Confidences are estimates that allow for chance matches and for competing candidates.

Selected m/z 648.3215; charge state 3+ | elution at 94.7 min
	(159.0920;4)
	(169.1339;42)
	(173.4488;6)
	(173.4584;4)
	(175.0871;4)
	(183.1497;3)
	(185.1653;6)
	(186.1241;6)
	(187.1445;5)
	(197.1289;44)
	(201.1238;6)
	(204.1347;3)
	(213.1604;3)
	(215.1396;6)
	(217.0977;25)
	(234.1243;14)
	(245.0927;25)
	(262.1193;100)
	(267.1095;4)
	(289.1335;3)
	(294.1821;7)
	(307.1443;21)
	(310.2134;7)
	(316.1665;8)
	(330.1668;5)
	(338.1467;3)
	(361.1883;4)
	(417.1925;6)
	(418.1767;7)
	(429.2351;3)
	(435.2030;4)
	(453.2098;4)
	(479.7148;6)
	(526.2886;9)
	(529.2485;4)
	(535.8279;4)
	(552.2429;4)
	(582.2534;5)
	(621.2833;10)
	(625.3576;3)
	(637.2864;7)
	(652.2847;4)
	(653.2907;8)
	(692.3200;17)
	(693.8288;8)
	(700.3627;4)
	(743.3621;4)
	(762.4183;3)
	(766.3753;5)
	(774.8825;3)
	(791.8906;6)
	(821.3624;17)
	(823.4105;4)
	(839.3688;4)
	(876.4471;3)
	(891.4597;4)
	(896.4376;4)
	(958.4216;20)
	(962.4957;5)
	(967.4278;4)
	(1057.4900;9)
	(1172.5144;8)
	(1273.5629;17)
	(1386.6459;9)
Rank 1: FNVPVITDVHEAWQC(+57.02)K - 99%
Elemental formula: C88H131N23O25S
Monoisotopic mass: 1941.9407 Da
Intensity explained: 77%
Cleavages seen: 13 of 15
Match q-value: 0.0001
Protein match: 2-dehydro-3-deoxyphosphooctonate aldolase (kdsA, Q8RE91)
Protein positions: 91-106
Fragment assignments: y2 at 307.1443 | y3 at 435.2030 | y4 at 621.2833 | y5 at 692.3200 | y6 at 821.3624 | y7 at 958.4216 | y7^2 at 479.7148 | y8 at 1057.4900 | y8^2 at 529.2485 | y9 at 1172.5144 | y10 at 1273.5629 | y10^2 at 637.2864 | y11 at 1386.6459 | y11^2 at 693.8288 | y12^2 at 743.3621 | y13^2 at 791.8906 | b2 at 262.1193 | b3 at 361.1883 | y2-18 at 289.1335 | y3-18 at 417.1925 | y3-17 at 418.1767 | y5-17^2 at 338.1467 | b2-17 at 245.0927 | a2 at 234.1243 | int VP-28 at 169.1339 | int VI-28 at 185.1653 | int IT-28 at 187.1445 | int VP at 197.1289 | int VI at 213.1604 | int IT at 215.1396 | int HE at 267.1095 | int PVI at 310.2134 | int ITD at 330.1668 | int VITD at 429.2351 | int TDVH at 453.2098 | int PVITD at 526.2886 | int PVITDV at 625.3576 | W immonium at 159.0920

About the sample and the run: Species: Fusobacterium nucleatum subsp. nucleatum ATCC 23726. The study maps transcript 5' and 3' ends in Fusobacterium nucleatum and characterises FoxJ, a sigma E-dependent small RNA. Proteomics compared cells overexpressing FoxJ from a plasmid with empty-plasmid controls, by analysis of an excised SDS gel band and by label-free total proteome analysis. Conditions of this sample: strain: ATCC 23726; material: cells; genome: NZ_CP028109.1. The digestion used trypsin. The spectra come from Orbitrap Fusion, and fragmentation was by HCD.